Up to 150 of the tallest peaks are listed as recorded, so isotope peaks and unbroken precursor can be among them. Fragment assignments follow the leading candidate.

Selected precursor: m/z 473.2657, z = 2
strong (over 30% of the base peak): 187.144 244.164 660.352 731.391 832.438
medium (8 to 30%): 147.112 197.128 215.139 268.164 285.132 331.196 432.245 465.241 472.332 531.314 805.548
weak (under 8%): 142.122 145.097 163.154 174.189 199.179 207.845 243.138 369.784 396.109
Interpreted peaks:
| m/z | ion |
|---|---|
| 147.112 | y1 |
| 187.144 | a2 |
| 197.128 | b2-H2O |
| 215.139 | b2 |
| 244.164 | y2 |
| 268.164 | b3-H2O |
| 331.196 | y3 |
| 432.245 | y4 |
| 531.314 | y5 |
| 660.352 | y6 |
| 731.391 | y7 |
| 832.438 | y8 |
Likeliest peptide: ITAEVTSPK (0.99)
Molecular formula: C41H72N10O15
Calculated monoisotopic mass: 944.5179 Da
Precursor mass error: -1.1 ppm
Intensity explained: 77%
Bond coverage: 8 of 8
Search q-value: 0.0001
Taxon: Homo sapiens
Measured neutral mass: 944.517 Da
Specificity: one end was not made by the enzyme
Residues whose order the peaks leave open: none

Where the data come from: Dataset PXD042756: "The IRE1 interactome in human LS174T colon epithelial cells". The sample analysed here came from Homo sapiens. Conditions of this sample: strain: LS174T; material: colon epithelial cell line. Digested with trypsin. Acquired on Q Exactive. These are deconvoluted peaks, so an ion of higher charge, the precursor included, can appear at its 1+ m/z.